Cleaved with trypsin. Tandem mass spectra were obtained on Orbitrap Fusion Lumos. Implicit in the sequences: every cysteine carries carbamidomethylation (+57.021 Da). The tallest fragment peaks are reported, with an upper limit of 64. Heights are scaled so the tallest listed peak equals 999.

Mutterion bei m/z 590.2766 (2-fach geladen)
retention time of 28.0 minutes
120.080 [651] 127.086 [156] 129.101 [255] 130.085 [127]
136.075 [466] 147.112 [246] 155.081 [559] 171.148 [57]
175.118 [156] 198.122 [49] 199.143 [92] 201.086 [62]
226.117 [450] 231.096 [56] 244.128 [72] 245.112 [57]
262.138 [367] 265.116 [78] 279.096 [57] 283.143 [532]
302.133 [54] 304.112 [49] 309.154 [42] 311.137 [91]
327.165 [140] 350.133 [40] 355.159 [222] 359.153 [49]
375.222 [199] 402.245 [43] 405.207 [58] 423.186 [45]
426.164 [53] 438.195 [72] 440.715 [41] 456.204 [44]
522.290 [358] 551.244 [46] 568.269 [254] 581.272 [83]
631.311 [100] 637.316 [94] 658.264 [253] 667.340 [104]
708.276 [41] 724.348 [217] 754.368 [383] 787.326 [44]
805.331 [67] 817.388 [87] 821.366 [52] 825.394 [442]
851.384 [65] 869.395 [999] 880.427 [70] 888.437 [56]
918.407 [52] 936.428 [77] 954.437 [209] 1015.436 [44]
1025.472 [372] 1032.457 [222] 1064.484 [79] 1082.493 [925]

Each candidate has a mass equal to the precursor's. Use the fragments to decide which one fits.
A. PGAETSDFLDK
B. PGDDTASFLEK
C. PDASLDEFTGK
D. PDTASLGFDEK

Answer: A

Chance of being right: 0.99
Fragment annotation: 120.08 -> imm F, 127.09 -> a2, 129.10 -> y1-18, 130.09 -> y1-17, 147.11 -> y1, 155.08 -> b2, 198.12 -> a3, 201.09 -> int AE, 226.12 -> b3, 231.10 -> int ET, 244.13 -> y2-18, 245.11 -> y2-17, 262.14 -> y2, 302.13 -> int AET, 304.11 -> int TSD, 327.17 -> a4, 350.13 -> int SDF, 355.16 -> b4, 359.15 -> int GAET, 375.22 -> y3, 438.20 -> b5-18, 456.20 -> b5, 522.29 -> y4, 581.27 -> p-18^2, 637.32 -> y5, 658.26 -> b7, 724.35 -> y6, 787.33 -> b8-18, 805.33 -> b8, 825.39 -> y7, 918.41 -> b9, 936.43 -> y8-18, 954.44 -> y8, 1015.44 -> b10-18, 1025.47 -> y9, 1064.48 -> y10-18, 1082.49 -> y10